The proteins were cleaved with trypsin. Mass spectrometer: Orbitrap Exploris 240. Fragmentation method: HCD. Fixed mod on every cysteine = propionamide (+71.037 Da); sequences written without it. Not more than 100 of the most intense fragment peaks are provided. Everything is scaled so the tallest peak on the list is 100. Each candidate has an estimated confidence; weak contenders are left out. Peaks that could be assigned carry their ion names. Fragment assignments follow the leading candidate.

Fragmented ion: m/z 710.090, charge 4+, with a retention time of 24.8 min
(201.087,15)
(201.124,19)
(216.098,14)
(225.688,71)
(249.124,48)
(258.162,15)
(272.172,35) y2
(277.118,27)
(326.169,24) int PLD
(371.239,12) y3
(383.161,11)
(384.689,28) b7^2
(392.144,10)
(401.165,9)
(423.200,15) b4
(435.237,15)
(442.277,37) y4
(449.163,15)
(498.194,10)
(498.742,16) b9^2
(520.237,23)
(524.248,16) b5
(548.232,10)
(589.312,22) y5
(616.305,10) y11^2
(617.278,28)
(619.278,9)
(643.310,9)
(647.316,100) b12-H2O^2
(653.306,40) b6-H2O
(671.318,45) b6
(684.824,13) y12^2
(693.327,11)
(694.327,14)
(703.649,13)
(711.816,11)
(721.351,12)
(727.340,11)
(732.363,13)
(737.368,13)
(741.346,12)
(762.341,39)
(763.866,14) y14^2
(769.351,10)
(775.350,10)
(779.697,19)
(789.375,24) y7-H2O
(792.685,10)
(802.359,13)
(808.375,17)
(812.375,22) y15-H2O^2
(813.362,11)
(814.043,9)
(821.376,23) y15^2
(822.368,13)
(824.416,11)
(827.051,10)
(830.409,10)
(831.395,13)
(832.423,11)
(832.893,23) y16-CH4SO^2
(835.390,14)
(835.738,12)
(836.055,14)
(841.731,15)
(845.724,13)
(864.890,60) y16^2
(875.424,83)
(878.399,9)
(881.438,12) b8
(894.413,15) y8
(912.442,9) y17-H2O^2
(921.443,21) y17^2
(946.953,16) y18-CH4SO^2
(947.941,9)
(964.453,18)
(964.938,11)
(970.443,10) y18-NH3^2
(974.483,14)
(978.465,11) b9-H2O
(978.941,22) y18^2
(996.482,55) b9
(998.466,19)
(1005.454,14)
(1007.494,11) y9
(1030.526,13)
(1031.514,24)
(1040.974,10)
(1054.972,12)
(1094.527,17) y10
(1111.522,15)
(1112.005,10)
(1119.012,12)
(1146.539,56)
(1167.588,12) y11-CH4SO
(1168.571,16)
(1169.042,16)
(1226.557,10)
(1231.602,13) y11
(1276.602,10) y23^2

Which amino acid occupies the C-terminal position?
Arginine (R)

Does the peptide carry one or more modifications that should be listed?
Yes, this peptide carries deamidation on N12 and oxidation on M22.

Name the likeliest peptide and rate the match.
  GDIHTFPLDLSN[Deamidated]SAHHSLSSMM[Oxidation]AVPR 90%
  GDIHTFPLDLSN[Deamidated]SAHHSLSSM[Oxidation]MAVPR 5%